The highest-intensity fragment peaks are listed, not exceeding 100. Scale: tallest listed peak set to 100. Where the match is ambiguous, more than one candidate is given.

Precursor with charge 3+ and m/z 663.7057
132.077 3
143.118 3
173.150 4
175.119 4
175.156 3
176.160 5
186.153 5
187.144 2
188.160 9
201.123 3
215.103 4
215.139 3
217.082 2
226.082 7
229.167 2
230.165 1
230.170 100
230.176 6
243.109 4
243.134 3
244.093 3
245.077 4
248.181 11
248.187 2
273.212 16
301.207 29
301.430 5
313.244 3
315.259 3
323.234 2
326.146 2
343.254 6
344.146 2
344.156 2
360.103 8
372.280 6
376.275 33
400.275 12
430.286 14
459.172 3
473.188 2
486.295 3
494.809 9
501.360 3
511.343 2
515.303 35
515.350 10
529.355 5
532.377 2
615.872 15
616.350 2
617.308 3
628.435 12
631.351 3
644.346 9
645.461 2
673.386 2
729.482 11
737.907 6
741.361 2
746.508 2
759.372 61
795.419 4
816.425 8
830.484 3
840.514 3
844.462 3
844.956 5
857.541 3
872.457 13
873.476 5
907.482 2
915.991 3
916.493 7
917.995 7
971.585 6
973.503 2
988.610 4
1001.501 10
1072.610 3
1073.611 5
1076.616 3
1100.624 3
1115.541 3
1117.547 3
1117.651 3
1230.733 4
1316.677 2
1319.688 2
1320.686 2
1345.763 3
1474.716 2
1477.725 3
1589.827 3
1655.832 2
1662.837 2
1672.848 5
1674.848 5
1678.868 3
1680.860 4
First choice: (+229.16)-AVDEDLENQTLRK(+229.16)
Estimated confidence: almost certain, 99%
Modifications: a TMT 6/10/11-plex tag on the N-terminus and a TMT 6/10/11-plex tag on K13; Elemental formula: C79[13C]8H147N21[15N]2O29; Calculated monoisotopic mass: 1988.0944 Da; Mass error: +0.4 ppm; Explained intensity: 73%; From protein: Kinesin-associated protein 3 (Kifap3, P70188); Protein's organism: Mus musculus; Order taken from the database: none
Peak labels: int(TL-CO) (187.144) | int(VD) (215.103) | int(TL) (215.139) | int(DE-CO) (217.082) | int(EN-H2O) (226.082) | cleaved tag (230.170) | int(NQ) (243.109) | int(LE) (243.134) | int(EN) (244.093) | int(DE) (245.077) | a1 (273.212) | b1 (301.207) | y3++ (323.234) | int(NQT-H2O) (326.146) | int(VDE) (344.146) | int(NQT) (344.156) | int(DED) (360.103) | a2 (372.280) | y1 (376.275) | b2 (400.275) | int(VDED) (459.172) | int(DEDL) (473.188) | y6-NH3++ (486.295) | y6++ (494.809) | b3 (515.303) | y2-NH3 (515.350) | y2 (532.377) | y8++ (615.872) | a4 (616.350) | y3-NH3 (628.435) | b4 (644.346) | y3 (645.461) | y9++ (673.386) | y4-NH3 (729.482) | y10++ (737.907) | b5-H2O (741.361) | y4 (746.508) | b5 (759.372) | y11++ (795.419) | a6 (844.462) | y12++ (844.956) | y5-NH3 (857.541) | b6 (872.457) | y6-NH3 (971.585) | a7 (973.503) | y6 (988.610) | b7 (1001.501) | y7-NH3 (1100.624) | b8 (1115.541) | y7 (1117.651) | y8 (1230.733) | y9 (1345.763) | y11 (1589.827)

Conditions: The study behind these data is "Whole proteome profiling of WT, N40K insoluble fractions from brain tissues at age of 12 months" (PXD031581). Origin (species): Mus musculus. Experimental condition: run type: fraction series; material: hippocampus; time: 12 months of age; extract: RIPA-insoluble fraction (8 M urea, 2% SDS); tmt mix: wild type and N40K transgenic; fraction: 29. Proteolysis: trypsin. The fragmentation method was HCD, and the measurements were made on Q Exactive HF.